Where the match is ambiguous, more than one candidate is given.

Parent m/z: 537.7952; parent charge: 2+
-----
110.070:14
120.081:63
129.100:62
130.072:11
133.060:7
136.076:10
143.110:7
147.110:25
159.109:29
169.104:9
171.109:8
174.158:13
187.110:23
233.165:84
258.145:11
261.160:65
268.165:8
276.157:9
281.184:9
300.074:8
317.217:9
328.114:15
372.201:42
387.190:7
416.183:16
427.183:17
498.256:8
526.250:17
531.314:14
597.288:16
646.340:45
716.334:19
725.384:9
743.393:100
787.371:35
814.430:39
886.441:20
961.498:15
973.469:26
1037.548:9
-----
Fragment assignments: 317.217 y3 +VAK, 531.314 y5 +DV, 646.340 y6 +N(deam), 743.393 y7 +P, 372.201 y7++, 814.430 y8 +A, 961.498 y9 +F, 261.160 b2 +IF, 129.100 y1-H2O, 725.384 y7-H2O, 233.165 a2, 328.114 internal PN(deam)D, 427.183 internal PN(deam)DV, 526.250 internal PN(deam)DVV, 597.288 internal PN(deam)DVVA, 120.081 immonium F
Peptide call: IFAPN(deam)DVVAK - secure
Formula: C50H79N11O15 | Error: +0.1 ppm | Share of listed intensity explained: 64% | Cleavages seen: 6 of 9 | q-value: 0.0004

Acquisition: Digested with trypsin.